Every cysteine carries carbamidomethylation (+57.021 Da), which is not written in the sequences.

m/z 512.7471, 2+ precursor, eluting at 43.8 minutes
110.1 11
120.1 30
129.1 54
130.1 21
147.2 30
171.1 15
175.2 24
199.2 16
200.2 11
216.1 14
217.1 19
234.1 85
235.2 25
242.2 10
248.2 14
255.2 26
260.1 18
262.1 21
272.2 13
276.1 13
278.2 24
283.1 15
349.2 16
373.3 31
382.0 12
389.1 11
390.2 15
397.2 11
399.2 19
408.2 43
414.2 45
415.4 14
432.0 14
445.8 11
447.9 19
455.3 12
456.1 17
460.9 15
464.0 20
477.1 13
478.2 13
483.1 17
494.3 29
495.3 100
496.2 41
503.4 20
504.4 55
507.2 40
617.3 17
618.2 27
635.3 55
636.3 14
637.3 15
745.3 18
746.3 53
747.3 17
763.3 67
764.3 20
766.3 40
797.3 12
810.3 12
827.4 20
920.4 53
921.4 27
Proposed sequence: NFQQVCTK, 99%
Explained intensity: 34% | Bonds covered: 6 of 7 | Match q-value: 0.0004 | Source protein: MOB kinase activator 3C (Mob3c, Q8BJG4) | Taxon: Mus musculus | Order not shown by the fragments: N1-F2
What each peak is: F immonium 120.1, y1-H2O 129.1, y1 147.2, a2 234.1, y2 248.2, b2 262.1, b3 390.2, y3 408.2, y4 507.2, b5 617.3, y5-NH3 618.2, y5 635.3, y5 isotope 636.3, y6-H2O 745.3, y6 763.3, y6 isotope 764.3

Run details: Sample species: Mus musculus. Sample details: material: foetal testis; time: embryonic day 16.5; genotype: Spocd1 HA-tagged (Spocd1HA/+); treatment: benzonase; extract: anti-HA immunoprecipitation. Protease used: trypsin. For these measurements the instrument was Orbitrap Fusion Lumos and fragmentation was done by HCD. Fragments were measured at unit resolution, so match them within 0.5 m/z.